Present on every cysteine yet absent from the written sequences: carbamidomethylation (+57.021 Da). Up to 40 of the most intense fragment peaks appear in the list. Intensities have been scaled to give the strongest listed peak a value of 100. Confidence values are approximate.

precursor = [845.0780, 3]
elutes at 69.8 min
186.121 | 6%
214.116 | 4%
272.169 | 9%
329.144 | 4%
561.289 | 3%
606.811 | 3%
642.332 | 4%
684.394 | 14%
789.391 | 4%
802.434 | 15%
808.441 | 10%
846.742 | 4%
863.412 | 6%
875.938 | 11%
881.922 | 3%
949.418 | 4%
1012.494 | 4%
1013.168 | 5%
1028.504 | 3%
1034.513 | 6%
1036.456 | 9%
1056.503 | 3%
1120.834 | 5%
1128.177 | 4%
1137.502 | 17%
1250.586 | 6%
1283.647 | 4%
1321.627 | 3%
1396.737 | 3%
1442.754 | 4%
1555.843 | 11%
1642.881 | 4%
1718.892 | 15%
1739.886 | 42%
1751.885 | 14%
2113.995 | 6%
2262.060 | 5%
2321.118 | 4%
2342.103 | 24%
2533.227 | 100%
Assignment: NVDLTDGDVVIAAITSCTNTSNPR
Confidence: good, 90%
Close rivals: none
Theoretical neutral mass: 2532.2126 Da | Matched intensity: 51% | Bond coverage: 10 of 23 | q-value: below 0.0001 | Order taken from the database: N1-V2, L4-V10, I11-A12, T18-N22, P23-R24
Explained peaks: 186.12 [a2], 214.12 [b2], 272.17 [y2], 329.14 [b3], 789.39 [y7], 949.42 [y8], 1028.50 [b10], 1036.46 [y9], 1137.50 [y10], 1250.59 [y11], 1283.65 [b13], 1321.63 [y12], 1396.74 [b14], 2262.06 [b22], 2342.10 [b23-NH3], 2533.23 [precursor]

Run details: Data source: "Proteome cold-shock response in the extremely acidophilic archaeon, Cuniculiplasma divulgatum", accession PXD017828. Material from Cuniculiplasma divulgatum was analysed. Recorded for this sample: strain: S5 (JCM 30642T); material: cells; medium: modified DSMZ medium 88. Enzyme used for proteolysis: trypsin.